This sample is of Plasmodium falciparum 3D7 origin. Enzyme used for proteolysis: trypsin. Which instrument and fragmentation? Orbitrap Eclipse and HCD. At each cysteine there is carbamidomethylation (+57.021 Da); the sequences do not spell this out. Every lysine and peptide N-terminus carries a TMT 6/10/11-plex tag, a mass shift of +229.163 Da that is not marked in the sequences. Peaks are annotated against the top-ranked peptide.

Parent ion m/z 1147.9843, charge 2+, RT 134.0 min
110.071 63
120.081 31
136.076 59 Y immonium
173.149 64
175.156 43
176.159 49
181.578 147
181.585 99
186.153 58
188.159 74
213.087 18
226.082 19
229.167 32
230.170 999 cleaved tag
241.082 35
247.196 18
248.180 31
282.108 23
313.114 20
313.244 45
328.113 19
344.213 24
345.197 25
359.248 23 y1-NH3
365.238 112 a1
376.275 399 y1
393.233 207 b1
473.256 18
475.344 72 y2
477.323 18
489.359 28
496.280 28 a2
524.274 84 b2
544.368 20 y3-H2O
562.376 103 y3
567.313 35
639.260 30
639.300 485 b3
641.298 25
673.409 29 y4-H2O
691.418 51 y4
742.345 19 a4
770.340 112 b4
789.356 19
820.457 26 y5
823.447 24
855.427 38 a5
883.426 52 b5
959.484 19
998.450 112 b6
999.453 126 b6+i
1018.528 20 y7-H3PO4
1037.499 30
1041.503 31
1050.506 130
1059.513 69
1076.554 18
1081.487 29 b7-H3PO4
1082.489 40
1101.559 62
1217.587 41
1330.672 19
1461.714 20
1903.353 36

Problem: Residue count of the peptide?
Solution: It contains 14 residues.

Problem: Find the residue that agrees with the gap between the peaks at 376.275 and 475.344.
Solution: Peak-to-peak difference 99.069; matches valine (V), residue mass 99.068.

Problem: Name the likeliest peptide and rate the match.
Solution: YMDMLDT(ph)S(ph)EEESVK
Estimated probability: 99%

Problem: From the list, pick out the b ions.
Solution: b1, b2, b3, b4, b5 and b6.

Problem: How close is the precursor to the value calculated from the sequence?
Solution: The deviation from the calculated m/z of 1147.9844 is -0.1 ppm.